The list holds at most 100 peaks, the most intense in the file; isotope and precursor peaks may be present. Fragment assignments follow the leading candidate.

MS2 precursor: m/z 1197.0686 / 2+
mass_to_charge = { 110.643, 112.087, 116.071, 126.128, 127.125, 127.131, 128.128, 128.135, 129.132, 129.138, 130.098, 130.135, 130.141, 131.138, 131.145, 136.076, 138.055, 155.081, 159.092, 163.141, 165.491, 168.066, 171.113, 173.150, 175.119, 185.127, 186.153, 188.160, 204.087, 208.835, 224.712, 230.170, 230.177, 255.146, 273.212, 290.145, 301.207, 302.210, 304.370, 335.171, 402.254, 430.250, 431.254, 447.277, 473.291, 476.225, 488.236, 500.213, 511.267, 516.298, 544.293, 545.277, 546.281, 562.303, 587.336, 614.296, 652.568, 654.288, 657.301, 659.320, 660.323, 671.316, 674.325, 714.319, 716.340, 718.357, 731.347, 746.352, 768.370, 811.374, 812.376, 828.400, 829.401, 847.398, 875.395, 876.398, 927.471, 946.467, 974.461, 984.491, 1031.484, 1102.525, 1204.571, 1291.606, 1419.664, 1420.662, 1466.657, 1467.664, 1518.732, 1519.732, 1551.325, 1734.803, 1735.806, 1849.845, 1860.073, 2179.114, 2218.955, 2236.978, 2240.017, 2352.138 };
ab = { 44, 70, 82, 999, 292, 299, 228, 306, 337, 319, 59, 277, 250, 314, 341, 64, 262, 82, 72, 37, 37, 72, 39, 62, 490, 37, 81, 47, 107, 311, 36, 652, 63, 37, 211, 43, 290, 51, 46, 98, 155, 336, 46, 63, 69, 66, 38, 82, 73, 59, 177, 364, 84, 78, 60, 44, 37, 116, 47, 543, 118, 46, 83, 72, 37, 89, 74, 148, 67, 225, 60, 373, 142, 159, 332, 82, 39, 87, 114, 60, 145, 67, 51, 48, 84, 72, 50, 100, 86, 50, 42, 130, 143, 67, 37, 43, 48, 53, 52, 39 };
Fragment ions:
mz,ion
175.119,y_1
290.145,y_2
476.225,y_3
674.325,y_5
731.347,y_6
828.400,y_7
927.471,y_8
984.491,y_9
1204.571,y_11
1291.606,y_12
1419.664,y_14
1518.732,y_15
1734.803,y_17
1849.845,y_18
301.207,b_1
430.250,b_2
544.293,b_3
659.320,b_4
746.352,b_5
875.395,b_6
974.461,b_7
1031.484,b_8
1102.525,b_9
1466.657,b_13
657.301,y_5-NH3
714.319,y_6-NH3
811.374,y_7-NH3
273.212,a_1
402.254,a_2
516.298,a_3
718.357,a_5
847.398,a_6
946.467,a_7
155.081,int(PG)
500.213,int(PTWD)
654.288,int(PGPTWD)
112.087,R-NH3 immonium
136.076,Y immonium
159.092,W immonium
230.170,whole tag
126.128,reporter ion
127.125,reporter ion
127.131,reporter ion
128.128,reporter ion
128.135,reporter ion
129.132,reporter ion
129.138,reporter ion
130.135,reporter ion
130.141,reporter ion
131.138,reporter ion
131.145,reporter ion
302.210,b_1 M+1
431.254,b_2 M+1
660.323,b_4 M+1
812.376,y_7-NH3 M+1
829.401,y_7 M+1
876.398,b_6 M+1
1420.662,y_14 M+1
1519.732,y_15 M+1
1735.806,y_17 M+1
Peptide: (+229.16)-AENN(+0.98)SEVGASGYGVPGPTWDR
Posterior probability: 90%
Not ruled out: (+229.16)-AEN(+0.98)NSEVGASGYGVPGPTWDR, probability 10%
The peaks do not settle the modification site.
Explained intensity: 78% | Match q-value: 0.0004 | Residues whose order the peaks leave open: G11-Y12, P17-T18

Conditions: Material from Homo sapiens was analysed. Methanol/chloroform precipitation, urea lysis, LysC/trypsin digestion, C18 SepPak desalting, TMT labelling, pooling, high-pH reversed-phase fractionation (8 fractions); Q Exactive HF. Proteins were cut into peptides with trypsin. Measured on Q Exactive HF (HCD).